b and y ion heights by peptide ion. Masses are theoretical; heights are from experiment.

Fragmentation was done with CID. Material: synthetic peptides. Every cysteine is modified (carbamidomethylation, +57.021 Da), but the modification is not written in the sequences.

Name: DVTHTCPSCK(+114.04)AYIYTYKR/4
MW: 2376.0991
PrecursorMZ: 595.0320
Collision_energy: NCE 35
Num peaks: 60
175.119 5 y1
215.103 12 b2
227.108 4 b4++
233.642 1 y3++
244.134 2 y5+++
277.632 3 b5++
281.829 3 y6+++
284.166 8 y4++
303.214 6 y2
316.150 6 b3
336.183 1 y7+++
357.647 8 b6++
365.698 19 y5++
406.174 5 b7++
422.240 11 y6++
434.185 2 b10+++
440.575 10 y9+++
449.690 8 b8++
453.209 9 b4
457.864 4 b11+++
466.277 24 y3
493.919 22 y10+++
503.771 23 y7++
512.219 11 b12+++
522.929 9 y11+++
529.705 15 b9++
539.290 52 y8++
549.913 16 b13+++
554.257 17 b5
555.280 71 y12+++
567.325 66 y4
604.268 4 b14+++
608.624 6 y13+++
637.950 4 b15+++
642.306 22 y14+++
650.774 14 b10++
660.359 42 y9++
686.293 15 b11++
687.993 69 y15+++
692.305 4 b16+++
714.288 43 b6
721.675 100 y16+++
730.388 62 y5
735.003 9 b17+++
740.374 33 y10++
754.698 21 y17+++
767.824 26 b12++
783.890 14 y11++
811.340 5 b7
824.366 29 b13++
832.417 35 y12++
843.472 14 y6
898.372 8 b8
905.898 3 b14++
912.432 12 y13++
956.422 2 b15++
962.956 30 y14++
1006.536 8 y7
1058.403 8 b9
1077.573 5 y8

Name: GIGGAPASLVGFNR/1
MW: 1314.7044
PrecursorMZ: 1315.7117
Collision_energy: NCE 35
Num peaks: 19
436.230 3 y3
453.246 3 b6
493.252 13 y4
524.283 8 b7
592.320 17 y5
611.315 2 b8
705.404 16 y6
724.399 12 b9
792.436 34 y7
823.467 15 b10
863.473 6 y8
880.489 6 b11
960.526 100 y9
1027.557 19 b12
1031.563 34 y10
1088.585 35 y11
1141.600 7 b13
1145.606 47 y12
1258.690 9 y13

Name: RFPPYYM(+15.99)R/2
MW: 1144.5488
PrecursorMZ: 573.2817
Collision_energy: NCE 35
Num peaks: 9
175.119 57 y1
304.177 14 b2
331.176 14 b5++
373.171 43 y5++
401.230 14 b3
498.282 100 b4
842.387 14 y6
971.444 57 b7
989.455 43 y7

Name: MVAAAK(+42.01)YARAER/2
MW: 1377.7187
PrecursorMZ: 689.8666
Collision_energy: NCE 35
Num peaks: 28
231.116 12 b2
302.153 19 b3
304.162 4 y2
373.190 11 b4
375.199 13 y3
383.204 2 y6++
389.202 3 b7++
444.228 10 b5
468.257 3 y7++
502.771 6 b9++
503.775 6 y8++
531.300 6 y4
538.289 4 b10++
539.294 12 y9++
574.812 18 y10++
602.337 27 y5
614.333 15 b6
624.346 11 y11++
765.400 6 y6
777.396 4 b7
848.433 4 b8
935.506 8 y7
1004.535 18 b9
1006.543 6 y8
1075.572 8 b10
1077.580 4 y9
1148.617 4 y10
1204.614 100 b11

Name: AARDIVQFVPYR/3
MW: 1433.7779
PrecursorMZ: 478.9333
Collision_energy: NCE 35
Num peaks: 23
218.121 6 y3++
267.655 5 y4++
313.685 10 b6++
338.182 2 y2
341.190 5 y5++
377.714 40 b7++
405.219 25 y6++
414.210 2 b4
435.235 100 y3
451.248 57 b8++
454.753 13 y7++
500.782 43 b9++
527.294 5 b5
534.303 20 y4
626.362 21 b6
630.840 1 b11++
646.859 2 y10++
681.372 39 y5
682.378 16 y11++
754.421 9 b7
809.430 7 y6
901.489 8 b8
1000.557 1 b9

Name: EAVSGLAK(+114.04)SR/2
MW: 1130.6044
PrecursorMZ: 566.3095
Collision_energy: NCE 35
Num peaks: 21
175.119 3 y1
201.087 8 b2
262.151 33 y2
300.155 9 b3
344.709 3 y5++
373.219 4 y6++
387.187 5 b4
416.735 34 y7++
444.209 3 b5
466.270 43 y8++
501.788 4 y9++
504.289 56 y3
557.293 34 b6
575.326 100 y4
628.330 10 b7
688.410 22 y5
745.432 49 y6
832.464 69 y7
870.468 14 b8
931.532 7 y8
957.500 4 b9

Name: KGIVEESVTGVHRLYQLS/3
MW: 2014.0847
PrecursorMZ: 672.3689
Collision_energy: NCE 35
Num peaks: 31
219.134 3 y2
347.193 3 y3
398.276 3 b4
458.754 9 y7++
472.258 3 b9++
510.256 6 y4
527.319 3 b5
536.799 3 y9++
587.322 9 y10++
618.833 15 b12++
623.340 3 y5
656.361 6 b6
696.883 24 b13++
743.393 6 b7
744.894 9 y13++
753.425 38 b14++
779.441 15 y6
809.415 12 y14++
834.957 100 b15++
842.462 12 b8
858.949 18 y15++
898.986 94 b16++
915.491 6 y16++
916.500 29 y7
943.509 15 b9
944.002 82 y17++
955.528 18 b17++
1000.531 12 b10
1072.590 6 y9
1099.599 9 b11
1173.637 3 y10